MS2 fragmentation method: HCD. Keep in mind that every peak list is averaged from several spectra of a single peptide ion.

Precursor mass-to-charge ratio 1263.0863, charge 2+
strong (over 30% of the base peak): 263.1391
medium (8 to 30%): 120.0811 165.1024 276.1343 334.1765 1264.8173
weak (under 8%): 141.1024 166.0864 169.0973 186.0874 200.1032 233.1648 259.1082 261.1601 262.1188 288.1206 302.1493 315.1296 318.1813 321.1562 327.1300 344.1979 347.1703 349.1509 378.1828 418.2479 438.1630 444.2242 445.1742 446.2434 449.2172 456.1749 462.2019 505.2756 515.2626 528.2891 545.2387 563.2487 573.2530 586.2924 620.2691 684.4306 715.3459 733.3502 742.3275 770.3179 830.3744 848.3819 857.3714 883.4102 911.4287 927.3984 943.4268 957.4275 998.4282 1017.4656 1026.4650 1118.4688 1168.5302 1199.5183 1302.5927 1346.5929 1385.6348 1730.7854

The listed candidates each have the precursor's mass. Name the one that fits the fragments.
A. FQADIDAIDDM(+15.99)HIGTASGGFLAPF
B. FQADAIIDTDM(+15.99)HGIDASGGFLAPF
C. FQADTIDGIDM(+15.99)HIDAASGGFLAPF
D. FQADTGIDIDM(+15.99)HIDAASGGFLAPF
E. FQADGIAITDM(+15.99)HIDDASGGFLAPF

Answer: D
For the b and y ions, the match counts are 8 for A, 8 for B, 10 for C, 12 for D and 10 for E.

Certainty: high
Peak assignments: [(120.0811, "Imm-F"), (141.1024, "int(AP-CO)"), (166.0864, "y1"), (169.0973, "int(AP)"), (200.1032, "int(QA)"), (233.1648, "int(FL-CO)"), (259.1082, "b2-NH3"), (261.1601, "int(FL)"), (262.1188, "int(GGF)"), (263.1391, "y2"), (276.1343, "b2"), (288.1206, "int(ADT)"), (315.1296, "int(QAD)"), (318.1813, "int(GFL)"), (334.1765, "y3"), (347.1703, "b3"), (349.1509, "int(SGGF)"), (445.1742, "b4-NH3"), (462.2019, "b4"), (545.2387, "b5-H2O"), (563.2487, "b5"), (620.2691, "b6"), (715.3459, "b7-H2O"), (733.3502, "b7"), (830.3744, "b15++"), (848.3819, "b8"), (857.3714, "b16-NH3++"), (957.4275, "b19-H2O++"), (1730.7854, "b16")]